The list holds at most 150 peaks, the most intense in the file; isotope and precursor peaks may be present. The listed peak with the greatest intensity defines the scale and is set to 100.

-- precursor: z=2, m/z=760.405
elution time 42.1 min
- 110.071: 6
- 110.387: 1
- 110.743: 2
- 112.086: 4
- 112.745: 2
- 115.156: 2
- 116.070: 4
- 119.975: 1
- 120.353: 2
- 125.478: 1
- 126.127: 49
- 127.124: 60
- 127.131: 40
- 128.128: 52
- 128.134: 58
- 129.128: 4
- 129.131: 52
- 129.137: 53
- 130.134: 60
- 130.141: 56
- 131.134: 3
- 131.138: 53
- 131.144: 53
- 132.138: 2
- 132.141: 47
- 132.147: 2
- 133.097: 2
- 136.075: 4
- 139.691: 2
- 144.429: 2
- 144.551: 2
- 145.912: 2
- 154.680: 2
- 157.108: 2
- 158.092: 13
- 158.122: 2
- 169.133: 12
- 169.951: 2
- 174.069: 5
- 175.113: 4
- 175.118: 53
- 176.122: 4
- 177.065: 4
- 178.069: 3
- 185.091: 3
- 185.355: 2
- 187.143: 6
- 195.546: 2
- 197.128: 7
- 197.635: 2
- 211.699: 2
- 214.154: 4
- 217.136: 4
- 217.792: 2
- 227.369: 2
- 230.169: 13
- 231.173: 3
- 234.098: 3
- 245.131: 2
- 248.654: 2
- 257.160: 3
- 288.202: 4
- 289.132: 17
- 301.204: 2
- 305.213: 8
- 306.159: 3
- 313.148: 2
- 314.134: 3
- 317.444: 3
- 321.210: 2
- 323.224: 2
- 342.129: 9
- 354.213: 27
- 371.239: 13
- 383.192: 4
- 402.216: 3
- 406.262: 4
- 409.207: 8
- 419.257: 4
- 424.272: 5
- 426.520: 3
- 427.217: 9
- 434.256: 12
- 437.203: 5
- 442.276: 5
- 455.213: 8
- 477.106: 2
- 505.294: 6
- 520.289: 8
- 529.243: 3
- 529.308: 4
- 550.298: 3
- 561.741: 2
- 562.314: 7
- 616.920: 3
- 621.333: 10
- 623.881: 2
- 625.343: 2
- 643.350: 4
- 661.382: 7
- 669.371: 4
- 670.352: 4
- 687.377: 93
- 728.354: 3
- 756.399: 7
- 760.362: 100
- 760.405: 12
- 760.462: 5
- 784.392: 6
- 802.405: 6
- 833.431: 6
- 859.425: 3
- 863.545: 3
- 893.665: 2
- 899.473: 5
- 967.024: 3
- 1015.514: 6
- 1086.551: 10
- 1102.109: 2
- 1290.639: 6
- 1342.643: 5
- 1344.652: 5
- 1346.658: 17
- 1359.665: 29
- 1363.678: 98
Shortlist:
  (tmtpro)-EAGVGN(deam)GTSAPVR - firm, 99%
Matched intensity: 64%; Bond coverage: 10 of 12; Protein: m7GpppX diphosphatase (Dcps, Q9DAR7); Neutral mass: 1518.795 Da
Peak labels: y(7) (687.38), reporter (127.12), reporter (130.13), reporter (128.13), reporter (130.14), reporter (129.14), reporter (131.14), y(1) (175.12), reporter (131.14), reporter (129.13), reporter (128.13), reporter (126.13), reporter (132.14), reporter (127.13), y(3)-NH3 (354.21), y(1)-NH3 (158.09), y(3) (371.24), b(1) (434.26), p 2+ (760.41), y(12) (1086.55), cleaved tag (305.21), b(3) (562.31), b(4) (661.38), y(8)-H2O (784.39), y(8) (802.41), b(2) (505.29), b(6) (833.43), y(11) (1015.51), y(4) (442.28), imm. R-NH3 (112.09), y(5) (529.31), y(7)-NH3 (670.35), y(1) isotope (176.12), a(1) (406.26), reporter (129.13), y(7)-H2O (669.37), reporter (131.13), y(9) (859.43), y(2)-NH3 (257.16), reporter (132.14), y(1)-H2O (157.11), reporter (132.15)

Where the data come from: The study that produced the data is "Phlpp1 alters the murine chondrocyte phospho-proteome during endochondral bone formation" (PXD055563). The sample was obtained from Mus musculus. Experimental condition: material: chondrocytes; extract: total protein (unenriched); fraction: 11. Proteins were cut into peptides with trypsin. The instrument was Orbitrap Fusion Lumos.